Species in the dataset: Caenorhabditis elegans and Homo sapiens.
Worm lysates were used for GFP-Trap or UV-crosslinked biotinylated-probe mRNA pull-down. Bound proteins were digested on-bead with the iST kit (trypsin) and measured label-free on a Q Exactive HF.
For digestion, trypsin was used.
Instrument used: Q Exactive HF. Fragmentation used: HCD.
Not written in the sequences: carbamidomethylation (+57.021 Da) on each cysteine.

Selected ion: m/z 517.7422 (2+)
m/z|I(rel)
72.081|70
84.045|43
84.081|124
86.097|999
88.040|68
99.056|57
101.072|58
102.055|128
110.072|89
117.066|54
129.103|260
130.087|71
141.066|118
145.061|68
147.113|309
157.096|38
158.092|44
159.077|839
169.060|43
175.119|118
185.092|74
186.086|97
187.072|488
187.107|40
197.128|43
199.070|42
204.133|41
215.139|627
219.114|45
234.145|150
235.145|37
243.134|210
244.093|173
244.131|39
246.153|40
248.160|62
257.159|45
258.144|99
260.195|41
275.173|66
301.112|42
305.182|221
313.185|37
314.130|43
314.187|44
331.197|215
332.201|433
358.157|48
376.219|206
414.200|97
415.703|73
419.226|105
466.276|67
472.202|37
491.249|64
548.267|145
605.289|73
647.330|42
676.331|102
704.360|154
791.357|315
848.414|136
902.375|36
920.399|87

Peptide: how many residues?
Number of residues: 11.

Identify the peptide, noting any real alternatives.
DAGSGVENASK (0.99)

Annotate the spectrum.
imm. V 72.08 | imm. E-H2O 84.05 | imm. K-NH3 84.08 | a1 88.04 | imm. E 102.06 | y1-H2O 129.10 | y1-NH3 130.09 | y1 147.11 | a2 159.08 | b2-H2O 169.06 | b2 187.07 | y2 234.15 | b3 244.09 | int(SGV) 244.13 | y3 305.18 | int(VENA) 414.20 | y9-H2O++ 415.70 | y4 419.23 | y5 548.27 | y6 647.33 | y7 704.36 | y9 848.41

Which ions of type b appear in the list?
b2 and b3.

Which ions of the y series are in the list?
y1, y2, y3, y4, y5, y6, y7 and y9.

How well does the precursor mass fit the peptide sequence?
Taking 517.7411 as the calculated m/z, the error equals +2.2 ppm.